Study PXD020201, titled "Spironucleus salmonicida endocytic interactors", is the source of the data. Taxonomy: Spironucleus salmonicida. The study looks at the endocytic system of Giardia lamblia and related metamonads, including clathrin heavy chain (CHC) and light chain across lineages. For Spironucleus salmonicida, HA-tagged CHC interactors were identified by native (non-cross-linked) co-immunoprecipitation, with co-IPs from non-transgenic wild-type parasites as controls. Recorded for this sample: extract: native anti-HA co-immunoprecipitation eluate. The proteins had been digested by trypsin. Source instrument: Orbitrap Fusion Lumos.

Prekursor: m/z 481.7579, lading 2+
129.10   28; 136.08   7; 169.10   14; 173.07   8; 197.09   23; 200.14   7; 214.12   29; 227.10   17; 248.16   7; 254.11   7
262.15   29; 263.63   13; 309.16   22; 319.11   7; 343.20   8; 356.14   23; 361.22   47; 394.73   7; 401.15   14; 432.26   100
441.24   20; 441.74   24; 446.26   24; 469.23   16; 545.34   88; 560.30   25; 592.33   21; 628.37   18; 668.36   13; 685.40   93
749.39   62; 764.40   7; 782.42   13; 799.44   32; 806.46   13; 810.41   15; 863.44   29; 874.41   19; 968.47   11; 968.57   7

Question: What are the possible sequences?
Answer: VNGM[Oxidation]LAVSR
Posterior probability: 0.99
Competing matches: none in contention

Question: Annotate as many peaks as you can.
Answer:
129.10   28 [?]; 136.08   7 [?]; 169.10   14 [?]; 173.07   8 [?]; 197.09   23 [b2-NH3]; 200.14   7 [?]; 214.12   29 [b2]; 227.10   17 [?]; 248.16   7 [?]; 254.11   7 [b3-NH3]
262.15   29 [y2]; 263.63   13 [?]; 309.16   22 [?]; 319.11   7 [NGM[Oxidation] internal]; 343.20   8 [?]; 356.14   23 [?]; 361.22   47 [y3]; 394.73   7 [?]; 401.15   14 [b4-NH3]; 432.26   100 [y4]
441.24   20 [?]; 441.74   24 [?]; 446.26   24 [?]; 469.23   16 [?]; 545.34   88 [y5]; 560.30   25 [?]; 592.33   21 [?]; 628.37   18 [y6-CH4SO]; 668.36   13 [?]; 685.40   93 [y7-CH4SO]
749.39   62 [y7]; 764.40   7 [?]; 782.42   13 [?]; 799.44   32 [y8-CH4SO]; 806.46   13 [?]; 810.41   15 [?]; 863.44   29 [y8]; 874.41   19 [?]; 968.47   11 [?]; 968.57   7 [?]

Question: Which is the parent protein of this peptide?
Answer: Protein phosphatase 2C (SS50377_16590, V6LG99), residues 250 to 258.

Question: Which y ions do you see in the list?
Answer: y2, y3, y4, y5, y7 and y8.

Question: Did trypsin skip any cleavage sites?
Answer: Missed sites: 0.